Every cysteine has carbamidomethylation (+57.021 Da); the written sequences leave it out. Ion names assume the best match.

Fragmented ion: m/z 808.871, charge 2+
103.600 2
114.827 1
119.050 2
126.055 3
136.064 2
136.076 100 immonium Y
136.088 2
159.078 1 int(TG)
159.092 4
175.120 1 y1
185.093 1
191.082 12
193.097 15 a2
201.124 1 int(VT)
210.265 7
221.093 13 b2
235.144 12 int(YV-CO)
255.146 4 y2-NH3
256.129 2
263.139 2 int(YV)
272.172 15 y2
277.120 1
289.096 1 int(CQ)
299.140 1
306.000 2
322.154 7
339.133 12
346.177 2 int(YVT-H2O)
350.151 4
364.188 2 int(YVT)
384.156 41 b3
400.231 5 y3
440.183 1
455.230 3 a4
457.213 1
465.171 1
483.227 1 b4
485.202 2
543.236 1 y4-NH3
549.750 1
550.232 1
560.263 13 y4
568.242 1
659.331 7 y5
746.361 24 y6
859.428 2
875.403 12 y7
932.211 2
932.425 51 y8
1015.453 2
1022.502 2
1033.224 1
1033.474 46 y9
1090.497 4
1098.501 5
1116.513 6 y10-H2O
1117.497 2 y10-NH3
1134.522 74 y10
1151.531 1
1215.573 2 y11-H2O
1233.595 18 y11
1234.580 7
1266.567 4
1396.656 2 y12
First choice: GYYVTTGESVCQPR (very strong, 99%)
Modified residues: only the fixed ones
Elemental formula: C69H105N19O24S
Theoretical neutral mass: 1615.7301 Da
Explained intensity: 82%
Bonds covered: 12 of 13
Protein match: Tetracycline resistance protein Tn5397 (tetM, Q188V1)
Neutral mass: 1615.727 Da

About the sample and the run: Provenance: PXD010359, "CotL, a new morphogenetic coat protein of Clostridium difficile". The sample comes from Clostridioides difficile 630. For digestion, trypsin was used. How were the spectra acquired? On Q Exactive HF, using HCD.